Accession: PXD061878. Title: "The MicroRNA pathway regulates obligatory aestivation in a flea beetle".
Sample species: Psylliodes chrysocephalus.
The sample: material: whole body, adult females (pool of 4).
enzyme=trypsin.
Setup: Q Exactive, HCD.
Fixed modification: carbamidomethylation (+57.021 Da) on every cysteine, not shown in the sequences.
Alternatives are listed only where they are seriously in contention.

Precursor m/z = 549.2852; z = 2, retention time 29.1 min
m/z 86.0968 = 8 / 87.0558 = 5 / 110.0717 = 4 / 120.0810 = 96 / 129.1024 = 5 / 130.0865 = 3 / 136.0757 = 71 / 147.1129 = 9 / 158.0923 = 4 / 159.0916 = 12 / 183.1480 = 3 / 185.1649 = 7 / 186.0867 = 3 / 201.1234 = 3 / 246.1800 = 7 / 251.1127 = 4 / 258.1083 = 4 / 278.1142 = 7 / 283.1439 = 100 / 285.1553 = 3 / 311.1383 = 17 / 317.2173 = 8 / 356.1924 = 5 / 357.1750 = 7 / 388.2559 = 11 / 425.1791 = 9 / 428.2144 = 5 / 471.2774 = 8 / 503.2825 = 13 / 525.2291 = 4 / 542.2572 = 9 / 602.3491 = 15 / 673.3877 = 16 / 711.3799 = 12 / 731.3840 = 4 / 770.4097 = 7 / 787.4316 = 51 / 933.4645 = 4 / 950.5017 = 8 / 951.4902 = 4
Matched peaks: y1 at 147.11, y2 at 246.18, y3 at 317.22, y4 at 388.26, y5 at 503.28, y6 at 602.35, y7 at 673.39, y8 at 787.43, y9 at 950.50, b2 at 311.14, b3 at 425.18, y1-H2O at 129.10, y1-NH3 at 130.09, y8-NH3 at 770.41, a2 at 283.14, NA-CO internal at 158.09, NA internal at 186.09, DAA internal at 258.11, YN internal at 278.11, NAV internal at 285.16, AVDA internal at 357.18, imm(N) at 87.06, imm(F) at 120.08, imm(Y) at 136.08
Proposed peptide: FYNAVDAAVK 99%
Formula: C51H76N12O15; Monoisotopic mass: 1096.5553 Da; Error: +0.5 ppm; Bonds covered: 9 of 9; From protein: Uncharacterized protein (PSYICH_LOCUS2365, A0A9P0CK82); Protein positions: 213-222; Organism: Psylliodes chrysocephalus; Observed mass: 1096.556 Da; Residues whose order the peaks leave open: none